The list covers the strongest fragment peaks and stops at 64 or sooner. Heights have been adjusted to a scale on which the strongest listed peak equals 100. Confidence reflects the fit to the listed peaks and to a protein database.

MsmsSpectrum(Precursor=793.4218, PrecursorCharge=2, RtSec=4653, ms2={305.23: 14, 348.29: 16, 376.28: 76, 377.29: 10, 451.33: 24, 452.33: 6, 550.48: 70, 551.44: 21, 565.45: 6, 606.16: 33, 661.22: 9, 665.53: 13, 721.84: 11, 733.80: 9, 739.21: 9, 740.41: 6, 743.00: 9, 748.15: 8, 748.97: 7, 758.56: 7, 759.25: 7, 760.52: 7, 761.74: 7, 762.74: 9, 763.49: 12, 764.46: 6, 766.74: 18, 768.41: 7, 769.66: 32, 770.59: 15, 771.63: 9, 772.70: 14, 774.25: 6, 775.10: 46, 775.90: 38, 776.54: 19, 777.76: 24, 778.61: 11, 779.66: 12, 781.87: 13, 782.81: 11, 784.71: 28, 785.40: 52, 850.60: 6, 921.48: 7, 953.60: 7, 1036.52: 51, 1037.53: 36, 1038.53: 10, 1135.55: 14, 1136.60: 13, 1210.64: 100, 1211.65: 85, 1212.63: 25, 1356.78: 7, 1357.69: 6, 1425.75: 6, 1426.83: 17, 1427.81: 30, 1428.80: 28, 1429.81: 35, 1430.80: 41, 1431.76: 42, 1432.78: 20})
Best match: [TMTpro]-APC[Carbamidomethyl]C[Carbamidomethyl]GADVK[TMTpro] (prob. 98%)
Modified residues: a TMTpro tag on the N-terminus, carbamidomethylation on C3, carbamidomethylation on C4 and a TMTpro tag on K9 | Formula: C54[13C]14H114N14[15N]4O20S2 | Calculated monoisotopic mass: 1584.8249 Da | Error: +2.6 ppm | Share of listed intensity explained: 51% | Cleavages seen: 6 of 8 | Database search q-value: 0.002 | Taxon: Homo sapiens | Observed mass: 1584.829 Da | Residues whose order the peaks leave open: P2-C3, C4-G5
Annotated peaks:
a1+	348.29
b1+	376.28
b1+ iso1	377.29
y1+	451.33
y1+ iso1	452.33
y2+	550.48
y2+ iso1	551.44
y8++	606.16
y3+	665.53
y5-NH3+	776.54
precursor-H2O++	784.71
precursor-NH3++	785.40
b5+	850.60
b6+	921.48
y6+	953.60
b7+	1036.52
b7+ iso1	1037.53
b8+	1135.55
b8+ iso1	1136.60
y8+	1210.64
y8+ iso1	1211.65

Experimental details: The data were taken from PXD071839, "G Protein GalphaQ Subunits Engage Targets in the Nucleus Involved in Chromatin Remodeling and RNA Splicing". The sample under study is from Homo sapiens. Recorded for this sample: strain: HEK293A; material: cells; extract: streptavidin pulldown of biotinylated proteins; multiplexed conditions: Galphaq(Q209L)-TurboID, Galphaq(wild type)-TurboID, TurboID-CaaX control. Proteolytic enzyme: trypsin. Instrument: Orbitrap Fusion, CID. Fragment masses are of low resolution, good to about 0.5 m/z.